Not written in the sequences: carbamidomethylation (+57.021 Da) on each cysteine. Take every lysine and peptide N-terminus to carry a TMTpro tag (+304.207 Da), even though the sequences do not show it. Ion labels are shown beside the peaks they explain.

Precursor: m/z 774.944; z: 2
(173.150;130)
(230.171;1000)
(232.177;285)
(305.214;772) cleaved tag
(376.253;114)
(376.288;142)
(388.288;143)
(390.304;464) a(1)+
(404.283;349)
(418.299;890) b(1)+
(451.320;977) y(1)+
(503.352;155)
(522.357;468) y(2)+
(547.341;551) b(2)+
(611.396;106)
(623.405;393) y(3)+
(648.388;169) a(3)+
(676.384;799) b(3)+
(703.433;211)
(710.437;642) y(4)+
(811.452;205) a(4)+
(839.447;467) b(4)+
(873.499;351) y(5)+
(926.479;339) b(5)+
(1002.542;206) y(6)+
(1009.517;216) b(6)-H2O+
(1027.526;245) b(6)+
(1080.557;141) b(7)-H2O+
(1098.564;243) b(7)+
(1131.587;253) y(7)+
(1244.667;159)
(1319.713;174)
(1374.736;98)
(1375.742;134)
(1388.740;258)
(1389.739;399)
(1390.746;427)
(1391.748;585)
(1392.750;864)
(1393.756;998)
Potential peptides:
- LEEYSTAK	very high
Elemental formula: C57[13C]14H115N11[15N]4O22; Explained intensity: 57%; Backbone bonds with an ion: 7 of 7; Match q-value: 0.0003; Protein: Protein SGT1 homolog B (SGT1B, Q9SUT5); Residues: 83-90; Protein's organism: Arabidopsis thaliana

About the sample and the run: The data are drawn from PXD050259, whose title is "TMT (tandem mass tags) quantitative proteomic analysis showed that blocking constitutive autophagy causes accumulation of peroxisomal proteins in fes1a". Origin (species): Arabidopsis thaliana. Sample details: material: seedlings; medium: MS solid medium. Digested with trypsin. Fragmentation was carried out by HCD, with Q Exactive HF as the instrument.